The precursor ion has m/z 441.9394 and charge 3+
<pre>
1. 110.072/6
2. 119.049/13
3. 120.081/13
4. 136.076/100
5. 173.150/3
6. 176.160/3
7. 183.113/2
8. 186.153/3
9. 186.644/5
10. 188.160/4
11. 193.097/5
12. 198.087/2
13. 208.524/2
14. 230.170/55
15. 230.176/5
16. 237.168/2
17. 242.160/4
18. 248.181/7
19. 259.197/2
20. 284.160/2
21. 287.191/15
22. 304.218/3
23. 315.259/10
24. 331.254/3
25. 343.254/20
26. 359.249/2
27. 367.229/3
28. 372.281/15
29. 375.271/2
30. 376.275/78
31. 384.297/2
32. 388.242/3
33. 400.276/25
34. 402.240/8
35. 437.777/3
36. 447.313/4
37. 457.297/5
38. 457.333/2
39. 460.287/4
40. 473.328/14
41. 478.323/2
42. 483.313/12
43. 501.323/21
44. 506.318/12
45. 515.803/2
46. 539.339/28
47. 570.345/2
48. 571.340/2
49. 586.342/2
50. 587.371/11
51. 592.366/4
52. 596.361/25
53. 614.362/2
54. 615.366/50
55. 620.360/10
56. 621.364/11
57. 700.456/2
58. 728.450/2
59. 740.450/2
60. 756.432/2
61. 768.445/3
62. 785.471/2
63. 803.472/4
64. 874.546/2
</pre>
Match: (+229.16)-GITNLGYK(+229.16)
Match confidence: 99%
Alternative assignments: none close
PTMs: a TMT 6/10/11-plex tag on the N-terminus and a TMT 6/10/11-plex tag on K8
Cleavages seen: 7 of 7
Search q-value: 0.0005
From protein: Alpha-aminoadipic semialdehyde synthase, mitochondrial (AASS, Q9UDR5)
Protein's organism: Homo sapiens
Observed mass: 1322.796 Da
Order not shown by the fragments: none
Assigned peaks:
m/z 376.275: y(1)
m/z 539.339: y(2)
m/z 596.361: y(3)
m/z 287.191: b(1)
m/z 400.276: b(2)
m/z 501.323: b(3)
m/z 615.366: b(4)
m/z 728.450: b(5)
m/z 785.471: b(6)
m/z 359.249: y(1)-NH3
m/z 483.313: b(3)-H2O
m/z 768.445: b(6)-NH3
m/z 259.197: a(1)
m/z 372.281: a(2)
m/z 473.328: a(3)
m/z 587.371: a(4)
m/z 700.456: a(5)
m/z 136.076: imm Y
m/z 230.170: tag ion

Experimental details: Sample source (organism): Homo sapiens. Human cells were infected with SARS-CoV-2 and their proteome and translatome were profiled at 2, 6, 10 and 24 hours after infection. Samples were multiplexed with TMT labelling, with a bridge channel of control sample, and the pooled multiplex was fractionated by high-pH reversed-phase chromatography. The protease here was trypsin. Precursors were fragmented using HCD; instrument: Q Exactive HF.